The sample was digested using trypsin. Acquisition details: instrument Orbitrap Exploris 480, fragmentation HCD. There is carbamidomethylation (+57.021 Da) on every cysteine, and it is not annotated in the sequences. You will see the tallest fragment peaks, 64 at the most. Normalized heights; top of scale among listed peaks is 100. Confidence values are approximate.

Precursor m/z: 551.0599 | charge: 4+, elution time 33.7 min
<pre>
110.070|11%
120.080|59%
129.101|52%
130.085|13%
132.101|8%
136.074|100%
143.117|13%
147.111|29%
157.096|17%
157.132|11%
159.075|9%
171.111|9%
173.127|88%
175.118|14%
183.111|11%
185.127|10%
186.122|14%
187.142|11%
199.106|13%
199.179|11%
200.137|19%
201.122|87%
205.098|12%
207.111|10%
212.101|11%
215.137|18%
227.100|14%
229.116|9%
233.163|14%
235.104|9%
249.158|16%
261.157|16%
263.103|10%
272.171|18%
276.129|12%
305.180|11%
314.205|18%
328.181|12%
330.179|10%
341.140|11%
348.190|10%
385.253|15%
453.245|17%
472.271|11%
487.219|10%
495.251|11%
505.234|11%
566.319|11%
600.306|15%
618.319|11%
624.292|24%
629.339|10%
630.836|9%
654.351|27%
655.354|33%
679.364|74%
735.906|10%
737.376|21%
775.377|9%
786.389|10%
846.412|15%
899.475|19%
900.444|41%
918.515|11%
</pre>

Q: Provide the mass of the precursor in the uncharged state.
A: In daltons, 2200.210, from (m/z − 1.00728) × 4.

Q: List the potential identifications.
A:
- FQQTILLPENVEKDKISAK (confidence 0.99)

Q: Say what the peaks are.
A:
120.080: immonium F
129.101: y1-H2O
130.085: y1-NH3
147.111: y1
200.137: y2-H2O
201.122: y2-NH3
276.129: b2
305.180: y3
341.140: internal PEN
453.245: y12+++
487.219: b4-H2O
505.234: b4
566.319: y10++
600.306: b5-H2O
618.319: b5
630.836: y11++
679.364: y12++
735.906: y13++
918.515: y8

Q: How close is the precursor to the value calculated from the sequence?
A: The error is +0.1 ppm relative to the theoretical m/z of 551.0599.

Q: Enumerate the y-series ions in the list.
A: y1, y3, y8, y10, y11, y12 and y13.